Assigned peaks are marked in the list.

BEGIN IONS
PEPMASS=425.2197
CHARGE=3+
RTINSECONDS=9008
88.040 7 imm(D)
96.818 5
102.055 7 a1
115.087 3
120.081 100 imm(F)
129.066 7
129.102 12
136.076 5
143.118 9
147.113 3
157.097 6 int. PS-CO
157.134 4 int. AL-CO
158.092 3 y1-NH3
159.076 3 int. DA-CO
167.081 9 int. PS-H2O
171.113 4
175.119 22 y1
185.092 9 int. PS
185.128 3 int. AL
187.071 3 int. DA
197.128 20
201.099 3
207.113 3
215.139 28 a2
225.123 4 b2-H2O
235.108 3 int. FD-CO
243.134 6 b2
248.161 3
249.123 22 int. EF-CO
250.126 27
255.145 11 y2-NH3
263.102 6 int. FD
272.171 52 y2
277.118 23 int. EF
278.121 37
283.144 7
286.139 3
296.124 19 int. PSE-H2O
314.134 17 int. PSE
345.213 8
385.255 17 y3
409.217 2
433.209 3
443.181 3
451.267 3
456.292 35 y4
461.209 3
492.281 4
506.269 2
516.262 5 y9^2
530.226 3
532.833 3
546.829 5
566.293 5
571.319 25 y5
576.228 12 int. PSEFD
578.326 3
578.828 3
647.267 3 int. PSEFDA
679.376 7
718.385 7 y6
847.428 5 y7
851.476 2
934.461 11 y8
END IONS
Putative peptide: EIPSEFDALPR
Posterior probability: 99%
Modifications: none | Chemical formula: C57H88N14O19 | Monoisotopic mass: 1272.6350 Da | Error: +1.8 ppm | Matched intensity: 70% | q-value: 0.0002

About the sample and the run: Experimental condition: organism: Synechococcus; treatment: uninfected. The peptides result from digestion with trypsin. Acquisition details: instrument Q Exactive, fragmentation HCD.